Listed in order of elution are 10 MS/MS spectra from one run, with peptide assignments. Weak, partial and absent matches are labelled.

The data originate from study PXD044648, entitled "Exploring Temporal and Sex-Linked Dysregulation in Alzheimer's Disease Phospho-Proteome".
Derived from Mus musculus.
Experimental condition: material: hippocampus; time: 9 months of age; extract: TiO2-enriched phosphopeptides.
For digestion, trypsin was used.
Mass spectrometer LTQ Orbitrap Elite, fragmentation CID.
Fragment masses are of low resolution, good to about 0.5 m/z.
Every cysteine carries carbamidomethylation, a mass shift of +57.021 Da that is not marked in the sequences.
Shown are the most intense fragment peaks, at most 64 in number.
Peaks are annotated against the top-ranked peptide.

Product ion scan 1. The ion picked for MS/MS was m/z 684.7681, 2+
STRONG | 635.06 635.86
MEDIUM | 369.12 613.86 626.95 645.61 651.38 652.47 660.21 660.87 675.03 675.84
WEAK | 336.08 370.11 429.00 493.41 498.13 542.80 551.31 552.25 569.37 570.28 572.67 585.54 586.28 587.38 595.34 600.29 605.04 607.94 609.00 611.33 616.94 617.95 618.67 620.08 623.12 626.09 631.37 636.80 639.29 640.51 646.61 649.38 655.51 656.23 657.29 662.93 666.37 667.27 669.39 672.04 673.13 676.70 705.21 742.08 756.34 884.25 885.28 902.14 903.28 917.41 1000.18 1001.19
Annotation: {"626.95": "y5", "756.34": "y6", "1000.18": "b8", "902.14": "b8-H3PO4", "369.12": "y3 or a3", "635.86": "prec-H3PO4++", "903.28": "b8-H3PO4 13C", "1001.19": "b8 13C"}
Plausible peptides: {"TS(ph)QSEEEEPPR": "weak", "TSQS(ph)EEEEPPR": "very weak", "T(ph)SQSEEEEPPR": "very weak"}
The fragments leave the site open.

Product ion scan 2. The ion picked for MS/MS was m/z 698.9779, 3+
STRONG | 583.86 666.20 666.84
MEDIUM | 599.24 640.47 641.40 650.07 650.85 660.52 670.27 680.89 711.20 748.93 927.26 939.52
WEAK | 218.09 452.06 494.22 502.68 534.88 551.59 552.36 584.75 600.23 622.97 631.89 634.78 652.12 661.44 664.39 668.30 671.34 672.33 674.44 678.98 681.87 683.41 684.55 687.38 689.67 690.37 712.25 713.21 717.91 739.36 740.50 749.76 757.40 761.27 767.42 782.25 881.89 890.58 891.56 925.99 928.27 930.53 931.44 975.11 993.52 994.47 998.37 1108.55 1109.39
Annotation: {"218.09": "y2", "551.59": "y9++", "748.93": "y13++", "599.24": "b5", "670.27": "b6", "993.52": "b9", "1108.55": "b10", "683.41": "b12++", "583.86": "b15+++", "939.52": "b16++", "761.27": "y7-H3PO4", "502.68": "y9-H3PO4++", "664.39": "y12-H3PO4++", "782.25": "b14-H3PO4++", "890.58": "b16-H3PO4++", "925.99": "b17-H3PO4++", "600.23": "b5 13C", "671.34": "b6 13C", "994.47": "b9 13C", "1109.39": "b10 13C"}
Plausible peptides: {"VVREDAPPEDKES(ph)ESEAK": "strong", "VVREDAPPEDKESES(ph)EAK": "very weak"}
The fragments leave the site open.
PTMs: phosphorylation on S13
Chemical formula: C83H136N23O38P
Matched intensity: 27%
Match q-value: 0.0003

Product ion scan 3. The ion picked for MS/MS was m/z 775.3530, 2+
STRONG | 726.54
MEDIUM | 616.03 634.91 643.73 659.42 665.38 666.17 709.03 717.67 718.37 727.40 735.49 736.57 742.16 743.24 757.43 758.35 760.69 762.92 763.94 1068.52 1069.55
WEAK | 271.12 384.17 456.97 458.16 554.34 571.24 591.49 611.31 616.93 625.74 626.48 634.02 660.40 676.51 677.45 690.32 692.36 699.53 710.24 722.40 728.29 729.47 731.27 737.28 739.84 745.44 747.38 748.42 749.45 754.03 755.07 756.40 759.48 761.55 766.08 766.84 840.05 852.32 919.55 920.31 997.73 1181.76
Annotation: {"747.38": "y8", "1068.52": "y11", "591.49": "y12++", "634.91": "y13++", "659.42": "y7-NH3", "271.12": "b3-H3PO4", "384.17": "b4-H3PO4", "726.54": "prec-H3PO4++", "660.40": "y7-NH3 13C", "1069.55": "y11 13C"}
Plausible peptides: {"S(ph)NSLPHSAVSNAASK": "moderate", "SNS(ph)LPHSAVSNAASK": "very weak"}
The fragments leave the site open.

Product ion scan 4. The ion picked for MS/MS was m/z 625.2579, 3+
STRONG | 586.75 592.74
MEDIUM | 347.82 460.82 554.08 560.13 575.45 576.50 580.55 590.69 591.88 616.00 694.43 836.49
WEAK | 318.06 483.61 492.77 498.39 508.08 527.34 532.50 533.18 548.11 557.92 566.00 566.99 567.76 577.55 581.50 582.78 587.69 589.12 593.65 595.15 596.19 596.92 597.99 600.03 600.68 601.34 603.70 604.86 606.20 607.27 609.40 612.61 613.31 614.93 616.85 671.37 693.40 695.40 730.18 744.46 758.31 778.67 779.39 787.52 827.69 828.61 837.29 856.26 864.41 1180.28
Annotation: {"694.43": "y6", "347.82": "y6++", "460.82": "y8++", "836.49": "y14++", "613.31": "b5", "856.26": "b8-H3PO4", "592.74": "prec-H3PO4+++"}
Plausible peptides: {"SDDS(ph)KSSS(ph)PEPVTHLK": "very weak", "SDDS(ph)KSS(ph)SPEPVTHLK": "very weak", "SDDSKS(ph)SS(ph)PEPVTHLK": "very weak", "SDDS(ph)KS(ph)SSPEPVTHLK": "very weak"}
The fragments leave the site open.

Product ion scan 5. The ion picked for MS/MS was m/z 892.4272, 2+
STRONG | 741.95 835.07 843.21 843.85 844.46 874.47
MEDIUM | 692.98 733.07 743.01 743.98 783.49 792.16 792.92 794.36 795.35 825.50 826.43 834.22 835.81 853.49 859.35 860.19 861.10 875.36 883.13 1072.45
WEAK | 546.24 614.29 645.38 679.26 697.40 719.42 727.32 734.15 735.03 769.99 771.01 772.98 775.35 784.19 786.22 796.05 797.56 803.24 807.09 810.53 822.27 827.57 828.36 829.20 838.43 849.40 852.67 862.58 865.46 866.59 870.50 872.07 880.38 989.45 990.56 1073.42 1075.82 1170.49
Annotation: {"546.24": "y5", "645.38": "y6", "860.19": "y9", "989.45": "y10", "1170.49": "y11", "741.95": "y14++", "614.29": "b6", "1072.45": "y11-H3PO4", "692.98": "y14-H3PO4++", "697.40": "b7-H3PO4", "826.43": "b8-H3PO4", "843.21": "prec-H3PO4++", "827.57": "b8-H3PO4 13C", "861.10": "y9 13C", "990.56": "y10 13C", "1073.42": "y11-H3PO4 13C"}
Plausible peptides: {"LSTPSKT(ph)EGSAVQAEAK": "strong"}
PTMs: phosphorylation on T7
Chemical formula: C71H123N20O31P
Matched intensity: 33%
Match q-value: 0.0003

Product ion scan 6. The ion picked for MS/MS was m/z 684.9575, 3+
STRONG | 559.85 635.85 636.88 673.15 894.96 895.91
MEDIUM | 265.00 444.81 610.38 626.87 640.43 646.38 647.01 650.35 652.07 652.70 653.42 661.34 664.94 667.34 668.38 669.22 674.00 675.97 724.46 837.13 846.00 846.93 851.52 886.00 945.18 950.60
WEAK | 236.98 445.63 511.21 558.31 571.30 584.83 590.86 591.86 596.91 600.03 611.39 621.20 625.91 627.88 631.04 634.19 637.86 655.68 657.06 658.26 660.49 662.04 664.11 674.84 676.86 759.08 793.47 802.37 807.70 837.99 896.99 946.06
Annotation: {"444.81": "y7++", "610.38": "y10++", "724.46": "y12++", "851.52": "y14++", "894.96": "y15++", "265.00": "b2", "802.37": "y14-H3PO4++", "846.00": "y15-H3PO4++", "621.20": "b6-H3PO4", "652.70": "prec-H3PO4+++"}
Plausible peptides: {"YTSSS(ph)LDSEDCRVPTQK": "moderate", "YTSS(ph)SLDSEDCRVPTQK": "very weak"}
The fragments leave the site open.

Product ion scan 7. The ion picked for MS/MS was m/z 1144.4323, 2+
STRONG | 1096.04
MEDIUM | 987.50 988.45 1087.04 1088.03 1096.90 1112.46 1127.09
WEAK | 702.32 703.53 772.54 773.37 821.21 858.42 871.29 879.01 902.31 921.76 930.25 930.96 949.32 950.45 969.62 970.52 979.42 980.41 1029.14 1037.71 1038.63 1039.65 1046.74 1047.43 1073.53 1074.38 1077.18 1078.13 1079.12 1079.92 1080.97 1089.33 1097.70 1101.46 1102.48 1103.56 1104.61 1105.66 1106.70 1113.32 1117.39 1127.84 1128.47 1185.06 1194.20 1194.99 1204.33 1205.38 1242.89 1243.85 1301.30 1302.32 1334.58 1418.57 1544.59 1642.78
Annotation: {"702.32": "y6", "858.42": "y7", "987.50": "y8", "1087.04": "y19++", "772.54": "y14-H3PO4++", "902.31": "b9-H3PO4", "921.76": "b17-H3PO4++"}
Plausible peptides: {"DTDAEDGS(ph)EADDERPAWNSK": "very strong"}
PTMs: phosphorylation on S8
Chemical formula: C88H131N26O44P
Matched intensity: 15%
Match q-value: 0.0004

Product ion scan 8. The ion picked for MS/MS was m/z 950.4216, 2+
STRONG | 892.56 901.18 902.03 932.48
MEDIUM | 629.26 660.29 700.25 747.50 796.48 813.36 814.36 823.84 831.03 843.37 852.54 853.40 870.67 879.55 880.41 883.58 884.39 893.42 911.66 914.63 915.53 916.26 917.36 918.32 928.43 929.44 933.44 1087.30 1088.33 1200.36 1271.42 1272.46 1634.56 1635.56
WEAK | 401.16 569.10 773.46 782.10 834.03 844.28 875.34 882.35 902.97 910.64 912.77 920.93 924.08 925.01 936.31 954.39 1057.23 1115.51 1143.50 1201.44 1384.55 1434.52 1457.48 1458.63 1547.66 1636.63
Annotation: {"843.37": "y7", "1087.30": "y9", "1200.36": "y10", "1271.42": "y11", "1384.55": "y12", "1547.66": "y13", "629.26": "b5", "700.25": "b6", "813.36": "b7", "928.43": "b8", "954.39": "y8-H2O", "1457.48": "b13-H3PO4", "1634.56": "y14 or b14-H2O", "901.18": "prec-H3PO4++", "814.36": "b7 13C", "844.28": "y7 13C", "929.44": "b8 13C", "1088.33": "y9 13C", "1201.44": "y10 13C", "1272.46": "y11 13C", "1458.63": "b13-H3PO4 13C"}
Plausible peptides: {"HQSYLALDETETS(ph)PTK": "moderate", "HQSYLALDET(ph)ETSPTK": "very weak", "HQSYLALDETETSPT(ph)K": "very weak", "HQSYLALDETET(ph)SPTK": "very weak"}
The fragments leave the site open.

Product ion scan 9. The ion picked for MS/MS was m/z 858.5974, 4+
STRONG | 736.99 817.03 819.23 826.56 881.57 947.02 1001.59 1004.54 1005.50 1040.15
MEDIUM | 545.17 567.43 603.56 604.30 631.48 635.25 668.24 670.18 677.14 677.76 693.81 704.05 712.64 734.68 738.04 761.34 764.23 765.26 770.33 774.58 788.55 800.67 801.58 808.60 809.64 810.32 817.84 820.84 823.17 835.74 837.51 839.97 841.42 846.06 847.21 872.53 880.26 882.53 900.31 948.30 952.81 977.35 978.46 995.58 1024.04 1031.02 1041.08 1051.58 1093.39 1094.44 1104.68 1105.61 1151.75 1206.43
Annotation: {"977.35": "y9", "567.43": "y10++", "817.03": "y14++", "881.57": "y15++", "947.02": "y16++", "1004.54": "y17++", "670.18": "y17+++", "1040.15": "y18++", "693.81": "y18+++", "1104.68": "y19++", "774.58": "y20+++", "835.74": "b15++", "900.31": "b16++", "1093.39": "b10-H2O", "1206.43": "b11-H2O", "736.99": "y19+++ or y13++", "978.46": "y9 13C", "1094.44": "b10-H2O 13C"}
Plausible peptides: {"VPT(ph)EEEDGSSLEADMECPNQRPTESSDVDK": "weak", "VPTEEEDGS(ph)SLEADMECPNQRPTESSDVDK": "very weak", "VPTEEEDGSS(ph)LEADMECPNQRPTESSDVDK": "very weak"}
The fragments leave the site open.

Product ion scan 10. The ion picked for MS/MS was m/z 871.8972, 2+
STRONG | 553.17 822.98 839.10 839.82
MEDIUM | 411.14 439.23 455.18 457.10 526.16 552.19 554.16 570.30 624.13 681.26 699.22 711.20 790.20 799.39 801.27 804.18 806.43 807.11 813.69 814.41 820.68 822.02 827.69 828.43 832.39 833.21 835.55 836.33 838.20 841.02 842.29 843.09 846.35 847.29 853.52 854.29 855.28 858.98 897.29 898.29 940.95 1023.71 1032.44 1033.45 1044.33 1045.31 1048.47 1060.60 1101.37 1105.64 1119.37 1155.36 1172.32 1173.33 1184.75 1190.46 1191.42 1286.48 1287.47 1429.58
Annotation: {"553.17": "y5", "624.13": "y6", "711.20": "y7", "897.29": "y9", "1044.33": "y10", "1173.33": "y11", "1286.48": "y12", "457.10": "b4", "570.30": "b5", "699.22": "b6", "846.35": "b7", "1032.44": "b9", "1119.37": "b10", "1190.46": "b11", "1429.58": "b14", "455.18": "y5-H3PO4", "526.16": "y6-H3PO4", "799.39": "y9-H3PO4", "1155.36": "y11-H2O", "552.19": "b5-H2O", "681.26": "b6-H2O", "828.43": "b7-H2O", "1101.37": "b10-H2O", "822.98": "prec-H3PO4++", "554.16": "y5 13C", "898.29": "y9 13C", "1033.45": "b9 13C", "1045.31": "y10 13C", "1191.42": "b11 13C"}
Plausible peptides: {"EIDVLEFGESAPAAS(ph)K": "very strong"}
PTMs: phosphorylation on S15
Chemical formula: C73H116N17O30P
Matched intensity: 54%
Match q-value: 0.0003